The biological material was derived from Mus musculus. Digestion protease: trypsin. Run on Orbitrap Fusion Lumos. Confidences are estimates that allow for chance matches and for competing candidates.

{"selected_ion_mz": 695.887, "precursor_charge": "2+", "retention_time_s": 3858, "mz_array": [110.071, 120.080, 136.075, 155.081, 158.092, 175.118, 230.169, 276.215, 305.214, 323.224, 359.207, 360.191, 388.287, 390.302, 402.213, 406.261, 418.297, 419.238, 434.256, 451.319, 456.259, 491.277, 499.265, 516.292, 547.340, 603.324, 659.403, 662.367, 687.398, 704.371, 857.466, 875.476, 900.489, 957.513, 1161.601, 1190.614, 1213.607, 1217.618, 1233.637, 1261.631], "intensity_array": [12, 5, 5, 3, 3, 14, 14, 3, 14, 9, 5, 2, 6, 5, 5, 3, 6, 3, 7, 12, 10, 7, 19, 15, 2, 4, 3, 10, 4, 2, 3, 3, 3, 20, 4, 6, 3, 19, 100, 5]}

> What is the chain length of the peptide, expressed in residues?
A total of 10 residues.

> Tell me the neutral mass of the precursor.
That works out to 1389.759 Da: (m/z − 1.00728) × 2.

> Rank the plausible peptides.
(tmtpro)-EGPVTSPPFR (confident)

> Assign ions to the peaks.
immonium F 120.080
y1-NH3+ 158.092
y1+ 175.118
tag ion 305.214
y3-NH3+ 402.213
a1+ 406.261
y3+ 419.238
b1+ 434.256
b2+ 491.277
y4-NH3+ 499.265
y4+ 516.292
y5+ 603.324
a4+ 659.403
b4+ 687.398
y6+ 704.371
b6-H2O+ 857.466
b6+ 875.476
y8+ 900.489
y9+ 957.513